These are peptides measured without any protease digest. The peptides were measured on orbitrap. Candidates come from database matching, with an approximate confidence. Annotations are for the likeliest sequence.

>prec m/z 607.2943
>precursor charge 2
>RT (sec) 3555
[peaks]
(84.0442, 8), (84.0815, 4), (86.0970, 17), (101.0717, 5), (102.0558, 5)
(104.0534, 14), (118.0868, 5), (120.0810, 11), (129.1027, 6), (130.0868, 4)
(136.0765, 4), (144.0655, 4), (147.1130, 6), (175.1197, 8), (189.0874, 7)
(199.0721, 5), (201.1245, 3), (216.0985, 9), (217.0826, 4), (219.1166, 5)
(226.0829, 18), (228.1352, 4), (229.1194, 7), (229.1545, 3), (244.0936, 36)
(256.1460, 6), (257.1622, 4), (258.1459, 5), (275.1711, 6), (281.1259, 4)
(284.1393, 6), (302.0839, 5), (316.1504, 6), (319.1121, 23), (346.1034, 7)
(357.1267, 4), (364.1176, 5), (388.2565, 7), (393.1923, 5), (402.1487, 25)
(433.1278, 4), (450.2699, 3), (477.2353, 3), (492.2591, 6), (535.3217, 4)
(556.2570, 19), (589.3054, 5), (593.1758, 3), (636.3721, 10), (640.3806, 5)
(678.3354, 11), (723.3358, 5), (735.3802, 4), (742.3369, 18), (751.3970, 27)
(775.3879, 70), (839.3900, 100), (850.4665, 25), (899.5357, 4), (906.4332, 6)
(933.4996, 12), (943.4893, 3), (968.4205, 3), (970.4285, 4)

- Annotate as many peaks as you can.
  147.1130: y1 +K, 275.1711: y2 +Q, 388.2565: y3 +L, 535.3217: y4 +F, 636.3721: y5 +T, 751.3970: y6 +D, 850.4665: y7 +V, 217.0826: b2 +DT, 364.1176: b3 +M(+15.99), 129.1027: y1-H2O, 130.0868: y1-NH3, 257.1622: y2-H2O, 258.1459: y2-NH3, 933.4996: y8-CH4SO, 199.0721: b2-H2O, 346.1034: b3-H2O, 189.0874: a2, 316.1504: internal VDT, 477.2353: internal DTFL, 84.0442: immonium Q-NH3, 84.0815: immonium K-NH3, 86.0970: immonium L/I, 101.0717: immonium Q, 104.0534: immonium M, 120.0810: immonium F

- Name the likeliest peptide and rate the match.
  - DTM(+15.99)VDTFLQK: confident

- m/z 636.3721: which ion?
  The peak at m/z 636.3721 is y5: the last 5 residues (TFLQK), charge 1+.

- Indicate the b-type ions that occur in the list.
  b2 and b3.

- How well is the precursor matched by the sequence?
  Taking 607.2921 as the calculated m/z, the error equals +3.6 ppm.